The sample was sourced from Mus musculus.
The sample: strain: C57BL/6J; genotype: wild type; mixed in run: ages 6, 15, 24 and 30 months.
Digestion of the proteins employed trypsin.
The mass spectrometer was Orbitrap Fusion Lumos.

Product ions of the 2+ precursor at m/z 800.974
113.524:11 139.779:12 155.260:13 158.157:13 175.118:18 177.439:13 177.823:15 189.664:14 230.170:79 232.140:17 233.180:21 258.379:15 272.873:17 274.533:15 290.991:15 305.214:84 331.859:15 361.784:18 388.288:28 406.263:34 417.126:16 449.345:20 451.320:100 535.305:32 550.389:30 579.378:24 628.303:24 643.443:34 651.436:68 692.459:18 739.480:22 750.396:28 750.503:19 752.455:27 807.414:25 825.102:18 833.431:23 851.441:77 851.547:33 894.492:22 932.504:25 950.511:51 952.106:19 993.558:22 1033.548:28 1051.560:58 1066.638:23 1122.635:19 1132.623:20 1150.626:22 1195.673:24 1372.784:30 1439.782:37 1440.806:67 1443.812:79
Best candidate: [TMTpro]-TEGGTTVTVK[TMTpro] (99%)
Mods: a TMTpro tag on the N-terminus and a TMTpro tag on K10
Chemical formula: C57[13C]14H123N13[15N]4O23
Calculated monoisotopic mass: 1599.9329 Da
Explained intensity: 47%
Cleavages seen: 7 of 9
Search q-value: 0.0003
Protein match: Myosin-1 (Myh1, Q5SX40)
Location: 64-73
Order not fixed by the main ion series: G3-T5
Peak identities:
113.524 11 ?
139.779 12 ?
155.260 13 ?
158.157 13 ?
175.118 18 ?
177.439 13 ?
177.823 15 ?
189.664 14 ?
230.170 79 ?
232.140 17 ?
233.180 21 ?
258.379 15 ?
272.873 17 ?
274.533 15 ?
290.991 15 ?
305.214 84 whole tag
331.859 15 ?
361.784 18 ?
388.288 28 ?
406.263 34 b1
417.126 16 ?
449.345 20 ?
451.320 100 y1
535.305 32 b2
550.389 30 y2
579.378 24 ?
628.303 24 ?
643.443 34 ?
651.436 68 y3
692.459 18 ?
739.480 22 ?
750.396 28 b5
750.503 19 y4
752.455 27 ?
807.414 25 ?
825.102 18 ?
833.431 23 b6-H2O
851.441 77 b6
851.547 33 y5
894.492 22 ?
932.504 25 b7-H2O
950.511 51 b7
952.106 19 ?
993.558 22 ?
1033.548 28 b8-H2O
1051.560 58 b8
1066.638 23 y8
1122.635 19 a9
1132.623 20 b9-H2O
1150.626 22 b9
1195.673 24 ?
1372.784 30 ?
1439.782 37 ?
1440.806 67 ?
1443.812 79 ?